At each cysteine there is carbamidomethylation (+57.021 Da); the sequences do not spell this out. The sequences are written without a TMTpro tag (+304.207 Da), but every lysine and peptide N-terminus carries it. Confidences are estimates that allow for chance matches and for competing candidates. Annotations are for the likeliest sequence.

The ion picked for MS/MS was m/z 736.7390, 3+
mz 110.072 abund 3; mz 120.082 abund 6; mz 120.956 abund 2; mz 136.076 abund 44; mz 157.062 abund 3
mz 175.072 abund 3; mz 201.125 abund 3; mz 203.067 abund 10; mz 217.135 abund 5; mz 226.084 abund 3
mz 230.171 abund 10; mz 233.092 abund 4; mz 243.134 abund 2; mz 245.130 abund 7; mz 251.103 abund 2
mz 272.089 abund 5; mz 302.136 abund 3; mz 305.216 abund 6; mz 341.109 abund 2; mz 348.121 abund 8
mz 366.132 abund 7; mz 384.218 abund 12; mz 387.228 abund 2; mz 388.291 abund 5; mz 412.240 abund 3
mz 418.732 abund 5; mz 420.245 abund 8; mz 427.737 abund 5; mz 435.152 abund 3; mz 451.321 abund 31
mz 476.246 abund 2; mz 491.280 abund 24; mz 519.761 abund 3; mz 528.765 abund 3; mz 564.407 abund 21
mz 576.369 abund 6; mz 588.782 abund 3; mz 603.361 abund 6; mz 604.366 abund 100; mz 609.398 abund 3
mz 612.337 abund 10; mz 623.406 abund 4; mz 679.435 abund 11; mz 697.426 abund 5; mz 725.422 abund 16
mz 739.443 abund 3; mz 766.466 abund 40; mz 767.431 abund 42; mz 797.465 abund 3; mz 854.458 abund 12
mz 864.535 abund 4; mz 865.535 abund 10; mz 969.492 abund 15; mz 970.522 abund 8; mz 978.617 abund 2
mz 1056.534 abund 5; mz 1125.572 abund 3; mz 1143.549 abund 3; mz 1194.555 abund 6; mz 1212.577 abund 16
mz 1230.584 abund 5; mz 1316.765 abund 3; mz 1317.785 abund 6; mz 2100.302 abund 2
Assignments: {"451.321": "y1 +K", "564.407": "y2 +L", "679.435": "y3 +D", "766.466": "y4 +S", "865.535": "y5 +V", "978.617": "y6 +L", "420.245": "b1 +D", "491.280": "b2 +A", "604.366": "b3 +I", "767.431": "b4 +Y", "854.458": "b5 +S", "969.492": "b6 +D", "1056.534": "b7 +S", "1143.549": "b8 +S", "1230.584": "b9 +S", "1212.577": "b9-H2O", "576.369": "a3", "157.062": "int. SS-H2O", "175.072": "int. SS", "201.125": "int. SL", "203.067": "int. SD", "233.092": "int. YS-H2O", "251.103": "int. YS", "302.136": "int. VSD", "348.121": "int. YSD-H2O", "366.132": "int. YSD", "387.228": "int. SSLV", "136.076": "imm Y", "305.216": "intact tag"}
Proposed sequence: DAIYSDSSSLVSDLK
How sure: 0.99
Modifications: only the fixed ones
Elemental formula: C84[13C]14H160N18[15N]4O34
Monoisotopic mass: 2207.1818 Da
Mass error: +6.0 ppm
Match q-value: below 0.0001
Source protein: E3 ubiquitin-protein ligase MYCBP2 (Mycbp2, Q7TPH6)
Location: 665-679
Species: Mus musculus
Observed mass: 2207.195 Da
Stretches of unproven order: none

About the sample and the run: Species: Mus musculus. The sample: material: medial prefrontal cortex. Enzyme: trypsin. Acquired on Orbitrap Fusion Lumos.